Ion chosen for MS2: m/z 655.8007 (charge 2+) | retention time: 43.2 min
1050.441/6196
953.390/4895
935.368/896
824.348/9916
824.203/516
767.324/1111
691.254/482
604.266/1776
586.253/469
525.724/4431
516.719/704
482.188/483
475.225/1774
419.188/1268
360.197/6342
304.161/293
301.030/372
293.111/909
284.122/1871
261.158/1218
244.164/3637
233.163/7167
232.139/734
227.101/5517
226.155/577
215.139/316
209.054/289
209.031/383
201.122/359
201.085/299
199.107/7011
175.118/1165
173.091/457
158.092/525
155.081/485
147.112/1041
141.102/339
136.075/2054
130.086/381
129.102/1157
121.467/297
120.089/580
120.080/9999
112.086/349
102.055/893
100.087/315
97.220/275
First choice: FLPEGYEDQGR
ID confidence: near certain, 99%
Modifications: none
Molecular formula: C58H83N15O20
Theoretical neutral mass: 1309.5939 Da
Error: -5.4 ppm
Explained intensity: 84%
Precursor neutral mass: 1309.587 Da
Identified fragments: 175.118 y1+ | 232.139 y2+ | 360.197 y3+ | 475.225 y4+ | 604.266 y5+ | 767.324 y6+ | 824.348 y7+ | 953.390 y8+ | 1050.441 y9+ | 525.724 y9++ | 261.158 b2+ | 158.092 y1-NH3+ | 586.253 y5-H2O+ | 516.719 y9-H2O++ | 233.163 a2+ | 199.107 PE-CO internal | 227.101 PE internal | 284.122 PEG internal | 293.111 YE internal | 691.254 PEGYED internal | 102.055 immonium E | 112.086 immonium R-NH3 | 120.080 immonium F | 136.075 immonium Y

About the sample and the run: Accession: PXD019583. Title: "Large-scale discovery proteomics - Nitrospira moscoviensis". Sample source (organism): Nitrospira moscoviensis. Conditions of this sample: run type: fraction series; strain: M-1; genome: NZ_CP011801.1; material: cells; medium: NOB mineral salts medium with nitrite; setting: membrane bioreactor, steady state; extract: soluble protein fraction, high pH reversed-phase fractionated; fraction: high pH fraction 2. Peptides were produced with trypsin as the protease. MS instrument: Q Exactive.